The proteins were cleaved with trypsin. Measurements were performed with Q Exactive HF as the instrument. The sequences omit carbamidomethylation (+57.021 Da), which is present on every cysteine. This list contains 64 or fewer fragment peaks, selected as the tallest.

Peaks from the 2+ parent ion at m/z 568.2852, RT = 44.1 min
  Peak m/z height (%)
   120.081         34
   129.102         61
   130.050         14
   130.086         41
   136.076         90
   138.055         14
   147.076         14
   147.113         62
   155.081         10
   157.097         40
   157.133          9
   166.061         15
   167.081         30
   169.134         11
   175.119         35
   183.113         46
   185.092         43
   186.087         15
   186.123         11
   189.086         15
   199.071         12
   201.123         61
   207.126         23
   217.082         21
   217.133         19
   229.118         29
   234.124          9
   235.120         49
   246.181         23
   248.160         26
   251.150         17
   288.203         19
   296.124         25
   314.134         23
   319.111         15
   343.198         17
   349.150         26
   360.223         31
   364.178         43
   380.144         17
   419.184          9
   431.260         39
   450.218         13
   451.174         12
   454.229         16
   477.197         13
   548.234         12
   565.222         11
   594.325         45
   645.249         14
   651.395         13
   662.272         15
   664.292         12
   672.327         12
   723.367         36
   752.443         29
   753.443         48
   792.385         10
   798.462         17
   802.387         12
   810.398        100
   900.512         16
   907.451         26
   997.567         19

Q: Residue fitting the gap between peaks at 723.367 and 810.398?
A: Taking the difference yields 87.031, in agreement with serine (S), residue mass 87.032.

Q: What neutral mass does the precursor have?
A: Subtract 1.00728 from the m/z and multiply the result by 2: 1134.556 Da.

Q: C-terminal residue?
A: It is lysine (K).

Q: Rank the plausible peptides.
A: LDPSEYANVK
Reliability: near certain, 99%

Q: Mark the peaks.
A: y1-H2O 129.102; y1-NH3 130.086; imm Y 136.076; y1 147.113; a2 201.123; b2 229.118; y2 246.181; int. PSE-H2O 296.124; int. PSE 314.134; y3-NH3 343.198; int. YAN 349.150; y3 360.223; int. SEY 380.144; y4 431.260; y8²⁺ 454.229; int. PSEY 477.197; int. PSEYA 548.234; y5 594.325; int. PSEYAN 662.272; y6 723.367; y7-H2O 792.385; y7 810.398; y8 907.451